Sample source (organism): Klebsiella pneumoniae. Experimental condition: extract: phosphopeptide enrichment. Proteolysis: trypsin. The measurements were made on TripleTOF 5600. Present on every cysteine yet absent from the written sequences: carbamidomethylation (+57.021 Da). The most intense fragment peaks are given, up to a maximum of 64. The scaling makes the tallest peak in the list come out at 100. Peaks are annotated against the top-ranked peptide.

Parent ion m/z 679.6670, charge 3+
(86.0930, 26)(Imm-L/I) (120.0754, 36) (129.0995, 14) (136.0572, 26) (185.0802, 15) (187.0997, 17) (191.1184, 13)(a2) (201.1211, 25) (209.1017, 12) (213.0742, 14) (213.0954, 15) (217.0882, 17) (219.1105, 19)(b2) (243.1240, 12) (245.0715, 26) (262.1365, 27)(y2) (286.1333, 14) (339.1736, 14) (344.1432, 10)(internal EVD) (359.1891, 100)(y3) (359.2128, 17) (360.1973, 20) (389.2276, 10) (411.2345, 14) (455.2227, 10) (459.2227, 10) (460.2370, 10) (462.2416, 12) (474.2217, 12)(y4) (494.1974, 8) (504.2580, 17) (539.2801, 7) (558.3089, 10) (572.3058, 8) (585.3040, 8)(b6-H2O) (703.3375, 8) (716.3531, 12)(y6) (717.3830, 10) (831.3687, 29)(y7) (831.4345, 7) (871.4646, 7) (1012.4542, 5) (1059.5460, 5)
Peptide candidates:
- FAGIDVFDIEVDELDPDK [90%]
PTMs: none
Share of listed intensity explained: 36%
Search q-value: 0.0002
Observed mass: 2035.979 Da